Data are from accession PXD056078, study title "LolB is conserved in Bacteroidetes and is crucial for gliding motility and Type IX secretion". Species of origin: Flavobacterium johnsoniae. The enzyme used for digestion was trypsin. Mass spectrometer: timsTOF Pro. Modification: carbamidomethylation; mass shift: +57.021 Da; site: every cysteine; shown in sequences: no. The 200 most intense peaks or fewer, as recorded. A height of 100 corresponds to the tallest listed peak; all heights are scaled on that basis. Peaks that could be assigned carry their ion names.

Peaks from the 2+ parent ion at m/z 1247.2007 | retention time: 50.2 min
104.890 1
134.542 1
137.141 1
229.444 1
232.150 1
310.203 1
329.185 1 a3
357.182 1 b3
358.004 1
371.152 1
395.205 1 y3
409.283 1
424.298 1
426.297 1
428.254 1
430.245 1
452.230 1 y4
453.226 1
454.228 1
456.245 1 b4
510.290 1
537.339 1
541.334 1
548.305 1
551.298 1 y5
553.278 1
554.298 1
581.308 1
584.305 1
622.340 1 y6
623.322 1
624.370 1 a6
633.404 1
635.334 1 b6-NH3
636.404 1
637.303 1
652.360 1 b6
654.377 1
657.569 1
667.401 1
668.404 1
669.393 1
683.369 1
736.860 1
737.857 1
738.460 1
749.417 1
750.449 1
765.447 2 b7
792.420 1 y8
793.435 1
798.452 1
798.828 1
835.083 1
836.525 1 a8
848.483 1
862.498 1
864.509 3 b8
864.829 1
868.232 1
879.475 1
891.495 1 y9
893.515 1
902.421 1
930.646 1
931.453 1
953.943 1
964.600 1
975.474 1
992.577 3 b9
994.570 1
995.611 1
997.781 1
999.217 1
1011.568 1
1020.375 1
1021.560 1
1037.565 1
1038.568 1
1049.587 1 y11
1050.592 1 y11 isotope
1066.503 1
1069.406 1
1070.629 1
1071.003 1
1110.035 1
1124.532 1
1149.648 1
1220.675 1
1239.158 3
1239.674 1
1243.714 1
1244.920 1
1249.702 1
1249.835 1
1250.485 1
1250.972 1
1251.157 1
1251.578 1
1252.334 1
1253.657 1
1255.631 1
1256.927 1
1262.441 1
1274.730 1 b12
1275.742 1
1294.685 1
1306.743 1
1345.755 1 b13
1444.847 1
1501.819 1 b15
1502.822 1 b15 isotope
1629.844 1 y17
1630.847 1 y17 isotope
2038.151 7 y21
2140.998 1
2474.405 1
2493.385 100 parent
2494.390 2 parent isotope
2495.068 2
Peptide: LENVPVIVQPGQAVGTVGLAVGYGR
Confidence: 60%
Measured neutral mass: 2492.387 Da